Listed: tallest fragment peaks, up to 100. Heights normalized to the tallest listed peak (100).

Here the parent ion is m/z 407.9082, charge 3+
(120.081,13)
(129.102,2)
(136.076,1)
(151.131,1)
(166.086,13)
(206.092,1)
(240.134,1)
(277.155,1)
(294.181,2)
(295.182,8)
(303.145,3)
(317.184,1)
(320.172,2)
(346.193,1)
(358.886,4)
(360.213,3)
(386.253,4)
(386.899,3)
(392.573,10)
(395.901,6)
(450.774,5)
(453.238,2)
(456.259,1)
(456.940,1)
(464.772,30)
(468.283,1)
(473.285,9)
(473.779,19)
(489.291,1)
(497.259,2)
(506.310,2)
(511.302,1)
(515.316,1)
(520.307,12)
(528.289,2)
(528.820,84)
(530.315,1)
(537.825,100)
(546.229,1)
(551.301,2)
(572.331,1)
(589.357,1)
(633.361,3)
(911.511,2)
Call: YRLRPLEKF
Confidence in the match: confident
Formula: C58H92N16O13 | Calculated monoisotopic mass: 1220.7030 Da | Precursor error: -0.2 ppm | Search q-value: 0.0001 | Protein: Ral-GDS-related protein (RGL4, Q8IZJ4) | Neutral mass: 1220.703 Da | Stretches of unproven order: Y1-R2, L3-R4, P5-E7
Annotated peaks: [(120.081, "imm. F"), (136.076, "imm. Y"), (166.086, "y1+"), (277.155, "y2-NH3+"), (294.181, "y2+"), (295.182, "b4++"), (303.145, "b2-NH3+"), (317.184, "y5++"), (320.172, "b2+"), (456.259, "b7-NH3++"), (464.772, "b7++"), (468.283, "int(PLEK)"), (520.307, "b8-NH3++"), (528.820, "b8++"), (572.331, "b4-NH3+"), (589.357, "b4+"), (633.361, "y5+"), (911.511, "b7-NH3+")]

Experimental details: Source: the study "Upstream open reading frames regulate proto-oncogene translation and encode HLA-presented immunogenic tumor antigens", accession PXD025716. The sample derives from Homo sapiens. Conditions of this sample: material: CD34-enriched hematopoietic progenitor cells from mobilized blood; clinical group: benign (no hematological malignancy); extract: HLA class I peptides (W6/32 immunoaffinity); method: nano-LC-MS/MS, Orbitrap Fusion Lumos, CID, positive. No protease was used to prepare these peptides. Ions fragmented via CID.